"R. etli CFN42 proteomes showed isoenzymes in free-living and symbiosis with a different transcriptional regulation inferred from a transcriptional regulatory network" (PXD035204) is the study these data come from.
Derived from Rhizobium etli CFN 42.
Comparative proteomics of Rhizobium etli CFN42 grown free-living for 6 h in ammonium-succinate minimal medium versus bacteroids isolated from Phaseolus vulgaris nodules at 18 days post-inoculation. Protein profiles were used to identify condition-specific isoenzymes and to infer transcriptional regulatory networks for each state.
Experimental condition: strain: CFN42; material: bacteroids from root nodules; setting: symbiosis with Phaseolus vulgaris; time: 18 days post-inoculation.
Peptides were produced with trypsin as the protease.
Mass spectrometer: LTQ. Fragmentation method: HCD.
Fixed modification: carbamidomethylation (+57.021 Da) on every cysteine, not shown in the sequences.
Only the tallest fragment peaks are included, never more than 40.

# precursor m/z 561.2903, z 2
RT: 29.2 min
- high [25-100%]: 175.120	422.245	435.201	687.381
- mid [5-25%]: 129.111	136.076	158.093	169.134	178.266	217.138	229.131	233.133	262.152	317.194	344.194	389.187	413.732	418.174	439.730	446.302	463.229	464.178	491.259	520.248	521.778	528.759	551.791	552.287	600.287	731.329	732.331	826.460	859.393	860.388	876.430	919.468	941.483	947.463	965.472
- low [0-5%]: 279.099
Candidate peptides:
* YDRPVSSAAR - 0.99
Modified residues: none; Formula: C47H76N16O16; Calculated monoisotopic mass: 1120.5625 Da; Precursor mass error: +3.1 ppm; Backbone bonds with an ion: 6 of 9; Protein: Hypothetical conserved protein (RHE_CH01007, Q2KBG8); Position in protein: 5-14; Neutral mass: 1120.566 Da; Residues the ladder does not order: Y1-D2, P4-V5
Assignments: 422.245 [y(8)++], 687.381 [y(7)], 175.120 [y(1)], 435.201 [b(3)], 947.463 [b(9)], 552.287 [parent-H2O++], 876.430 [b(8)], 136.076 [Y immonium], 919.468 [a(9)], 413.732 [y(8)-NH3++], 229.131 [y(2)-NH3], 941.483 [y(9)-NH3], 826.460 [y(8)-NH3], 491.259 [y(5)], 158.093 [y(1)-NH3], 859.393 [b(8)-NH3], 418.174 [b(3)-NH3], 317.194 [y(3)], 344.194 [y(7)++], 279.099 [b(2)]
Likely also present: M[+15.9949]LQMHSNSR/2 at m/z 560.26, with 262.152 [y(2)], 389.187 [b(3)], 463.229 [y(4)], 600.287 [y(5)], 731.329 [y(6)]